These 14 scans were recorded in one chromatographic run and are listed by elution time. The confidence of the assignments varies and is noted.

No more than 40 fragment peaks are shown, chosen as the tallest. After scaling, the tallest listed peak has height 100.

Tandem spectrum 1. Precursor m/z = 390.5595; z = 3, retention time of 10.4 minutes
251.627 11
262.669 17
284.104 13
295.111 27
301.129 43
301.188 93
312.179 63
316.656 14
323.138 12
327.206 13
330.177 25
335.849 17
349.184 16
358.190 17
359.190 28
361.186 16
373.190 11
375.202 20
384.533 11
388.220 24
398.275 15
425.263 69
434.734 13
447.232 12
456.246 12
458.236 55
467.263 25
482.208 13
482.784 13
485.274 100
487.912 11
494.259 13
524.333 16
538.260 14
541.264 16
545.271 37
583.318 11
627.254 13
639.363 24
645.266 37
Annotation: y3 (361.19); y4 (458.24); y5 (545.27); b4 (398.28)
ID: VKAVVQSPDAR - more likely than not

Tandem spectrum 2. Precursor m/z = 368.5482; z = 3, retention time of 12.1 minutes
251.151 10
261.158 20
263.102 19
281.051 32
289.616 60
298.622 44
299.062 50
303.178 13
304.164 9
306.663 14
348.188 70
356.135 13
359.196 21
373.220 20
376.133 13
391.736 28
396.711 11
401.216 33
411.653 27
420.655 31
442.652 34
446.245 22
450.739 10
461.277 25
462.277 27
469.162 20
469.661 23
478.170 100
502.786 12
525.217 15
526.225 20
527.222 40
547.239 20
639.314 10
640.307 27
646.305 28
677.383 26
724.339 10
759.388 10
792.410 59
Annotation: y6 (677.38); y7 (792.41); y7^2 (396.71); y8^2 (446.25); y9^2 (502.79)
ID: VLVDTSKDVK - more likely than not

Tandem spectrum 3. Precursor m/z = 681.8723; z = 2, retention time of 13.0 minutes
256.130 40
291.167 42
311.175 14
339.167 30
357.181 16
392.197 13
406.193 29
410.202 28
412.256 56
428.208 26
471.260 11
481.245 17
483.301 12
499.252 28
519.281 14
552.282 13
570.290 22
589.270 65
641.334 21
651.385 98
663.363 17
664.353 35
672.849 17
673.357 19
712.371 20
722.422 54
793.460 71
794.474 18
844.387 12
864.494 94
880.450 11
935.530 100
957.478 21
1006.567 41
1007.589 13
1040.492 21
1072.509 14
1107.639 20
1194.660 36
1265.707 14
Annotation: none
ID: unassigned

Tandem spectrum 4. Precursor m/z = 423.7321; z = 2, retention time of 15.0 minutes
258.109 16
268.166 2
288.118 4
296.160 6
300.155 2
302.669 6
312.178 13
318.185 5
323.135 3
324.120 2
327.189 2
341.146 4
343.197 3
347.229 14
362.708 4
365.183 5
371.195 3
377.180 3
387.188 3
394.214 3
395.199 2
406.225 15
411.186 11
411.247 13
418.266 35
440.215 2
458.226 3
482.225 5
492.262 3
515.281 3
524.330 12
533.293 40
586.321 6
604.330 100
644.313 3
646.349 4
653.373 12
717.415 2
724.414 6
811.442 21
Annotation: y3 (347.23); y4 (418.27); y5 (533.29); y6 (604.33); y6^2 (302.67); y7 (717.42); y5-H2O (515.28); y6-H2O (586.32); b3-H2O (296.16); b4-H2O (411.19); b5-H2O (482.23); IAD internal (300.16); IADA internal (371.20); DALS internal (387.19)
ID: EIADALSK - highly likely
Calculated monoisotopic mass: 845.4494 Da
Cleavages seen: 5 of 7
Another precursor seems to contribute: EQTVSAELVHR (3+), giving b2 (258.11); y2 (312.18); y3 (411.25); b4 (458.23); y4 (524.33); y5 (653.37); y6 (724.41); y7 (811.44)

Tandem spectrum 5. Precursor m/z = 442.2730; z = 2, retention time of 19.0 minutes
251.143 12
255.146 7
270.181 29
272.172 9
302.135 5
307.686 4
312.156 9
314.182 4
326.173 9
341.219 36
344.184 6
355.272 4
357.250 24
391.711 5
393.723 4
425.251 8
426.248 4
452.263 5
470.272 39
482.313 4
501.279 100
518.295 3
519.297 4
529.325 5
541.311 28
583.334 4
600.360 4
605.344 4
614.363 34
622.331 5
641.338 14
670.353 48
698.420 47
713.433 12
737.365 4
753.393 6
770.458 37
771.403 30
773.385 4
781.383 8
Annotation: y4 (501.28); y4^2 (251.14); y5 (614.36); y5^2 (307.69); y6 (713.43); y7 (770.46); b3 (270.18)
ID: LGVLPQTR - more likely than not

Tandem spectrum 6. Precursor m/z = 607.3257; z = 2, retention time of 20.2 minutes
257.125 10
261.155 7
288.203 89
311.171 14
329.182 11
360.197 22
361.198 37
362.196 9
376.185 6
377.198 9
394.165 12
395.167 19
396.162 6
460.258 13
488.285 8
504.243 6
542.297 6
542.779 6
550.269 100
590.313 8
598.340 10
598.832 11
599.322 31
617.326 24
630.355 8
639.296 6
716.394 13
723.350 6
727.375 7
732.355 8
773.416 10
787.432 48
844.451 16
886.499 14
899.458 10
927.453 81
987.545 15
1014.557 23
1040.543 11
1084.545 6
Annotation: y6 (773.42); y7 (844.45); y9 (1014.56); b3 (257.13)
ID: AQGLAEQIEVR - about even

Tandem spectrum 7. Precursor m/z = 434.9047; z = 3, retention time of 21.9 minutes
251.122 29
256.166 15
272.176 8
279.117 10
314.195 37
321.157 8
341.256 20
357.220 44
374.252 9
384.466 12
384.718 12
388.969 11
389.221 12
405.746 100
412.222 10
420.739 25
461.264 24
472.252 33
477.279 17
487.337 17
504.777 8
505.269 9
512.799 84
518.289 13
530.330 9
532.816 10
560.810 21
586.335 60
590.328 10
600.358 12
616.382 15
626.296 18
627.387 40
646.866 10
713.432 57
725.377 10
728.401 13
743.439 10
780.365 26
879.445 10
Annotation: y7^2 (420.74); y8^2 (477.28); y9^2 (512.80); y10^2 (586.34); b2 (279.12); y7-NH3^2 (412.22); a2 (251.12)
ID: MFALPERPVSR - highly likely
Calculated monoisotopic mass: 1301.6914 Da
Cleavages seen: 4 of 10

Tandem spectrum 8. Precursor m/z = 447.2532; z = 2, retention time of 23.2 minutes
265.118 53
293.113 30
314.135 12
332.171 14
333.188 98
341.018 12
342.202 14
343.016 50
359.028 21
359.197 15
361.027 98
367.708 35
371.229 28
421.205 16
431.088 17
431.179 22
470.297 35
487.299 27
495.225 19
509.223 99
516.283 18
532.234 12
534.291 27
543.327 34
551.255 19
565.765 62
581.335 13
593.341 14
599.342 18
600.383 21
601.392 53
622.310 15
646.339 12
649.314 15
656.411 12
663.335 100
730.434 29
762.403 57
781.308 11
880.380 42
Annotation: none
ID: no peptide assigned

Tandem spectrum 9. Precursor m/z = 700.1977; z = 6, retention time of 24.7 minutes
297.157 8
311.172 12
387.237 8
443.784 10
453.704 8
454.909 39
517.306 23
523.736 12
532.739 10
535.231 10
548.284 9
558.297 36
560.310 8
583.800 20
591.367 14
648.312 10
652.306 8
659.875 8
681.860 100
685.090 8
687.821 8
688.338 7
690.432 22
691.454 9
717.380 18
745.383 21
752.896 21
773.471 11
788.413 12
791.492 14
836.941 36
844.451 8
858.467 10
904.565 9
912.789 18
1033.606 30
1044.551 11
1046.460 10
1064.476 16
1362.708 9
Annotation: none
ID: none found

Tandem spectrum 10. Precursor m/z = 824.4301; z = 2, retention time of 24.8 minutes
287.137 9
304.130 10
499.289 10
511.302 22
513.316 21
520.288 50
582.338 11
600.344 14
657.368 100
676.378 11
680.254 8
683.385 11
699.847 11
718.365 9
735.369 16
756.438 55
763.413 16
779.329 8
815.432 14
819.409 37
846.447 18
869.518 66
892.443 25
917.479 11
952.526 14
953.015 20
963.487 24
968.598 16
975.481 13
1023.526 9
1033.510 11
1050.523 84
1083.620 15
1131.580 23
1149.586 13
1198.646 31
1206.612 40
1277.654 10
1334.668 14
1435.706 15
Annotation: none
ID: not identified

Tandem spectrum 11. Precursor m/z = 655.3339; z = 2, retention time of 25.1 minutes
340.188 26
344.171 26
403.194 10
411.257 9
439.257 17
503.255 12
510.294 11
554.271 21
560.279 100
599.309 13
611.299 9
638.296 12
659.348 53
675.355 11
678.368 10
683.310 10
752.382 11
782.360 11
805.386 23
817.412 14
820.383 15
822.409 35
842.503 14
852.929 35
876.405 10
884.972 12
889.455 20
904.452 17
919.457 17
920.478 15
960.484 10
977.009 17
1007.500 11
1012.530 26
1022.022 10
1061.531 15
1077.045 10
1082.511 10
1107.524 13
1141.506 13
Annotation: y9 (889.46); y10 (960.48); y11 (1061.53); b10 (1007.50); b4-H2O (403.19); b9-H2O (876.41)
ID: FTTAGGDLMLGAR - more likely than not
Another precursor seems to contribute: NAHSATTWSGQYVGGAEAR (3+), giving y5 (503.26); y6 (560.28); y7 (659.35); b7 (683.31); y8 (822.41); b11 (1141.51)

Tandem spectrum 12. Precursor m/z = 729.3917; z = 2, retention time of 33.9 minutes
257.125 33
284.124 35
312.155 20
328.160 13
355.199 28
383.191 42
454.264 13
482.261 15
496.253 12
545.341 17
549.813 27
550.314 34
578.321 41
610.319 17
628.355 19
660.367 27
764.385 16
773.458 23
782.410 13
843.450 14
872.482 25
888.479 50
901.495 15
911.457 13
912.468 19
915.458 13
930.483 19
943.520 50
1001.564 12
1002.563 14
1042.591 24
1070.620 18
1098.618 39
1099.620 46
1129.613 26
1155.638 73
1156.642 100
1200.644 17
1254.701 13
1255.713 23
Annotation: none
ID: unidentified

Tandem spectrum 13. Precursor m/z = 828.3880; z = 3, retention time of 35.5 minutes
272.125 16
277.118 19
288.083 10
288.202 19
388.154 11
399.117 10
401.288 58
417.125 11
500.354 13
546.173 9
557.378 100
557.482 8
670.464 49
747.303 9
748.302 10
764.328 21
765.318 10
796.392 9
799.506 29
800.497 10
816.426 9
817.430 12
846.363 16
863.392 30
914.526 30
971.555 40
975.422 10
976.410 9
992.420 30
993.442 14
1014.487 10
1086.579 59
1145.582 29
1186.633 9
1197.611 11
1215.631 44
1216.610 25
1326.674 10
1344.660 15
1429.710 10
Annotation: none
ID: unknown

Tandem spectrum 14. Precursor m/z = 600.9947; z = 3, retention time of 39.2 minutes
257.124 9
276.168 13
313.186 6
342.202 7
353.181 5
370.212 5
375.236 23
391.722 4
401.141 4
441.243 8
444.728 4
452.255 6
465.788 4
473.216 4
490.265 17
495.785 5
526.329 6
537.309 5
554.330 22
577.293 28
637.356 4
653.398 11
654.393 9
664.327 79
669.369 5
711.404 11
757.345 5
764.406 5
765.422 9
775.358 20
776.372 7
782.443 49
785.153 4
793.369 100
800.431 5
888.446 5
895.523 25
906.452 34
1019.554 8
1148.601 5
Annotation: none
ID: none found

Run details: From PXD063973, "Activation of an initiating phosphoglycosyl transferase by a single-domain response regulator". Sampled organism(s): Myxococcus xanthus DK 1622. Sample conditions: strain: DK1622 background; material: cells. Enzyme: trypsin. Note that the data were acquired on Orbitrap Exploris 480 with HCD fragmentation.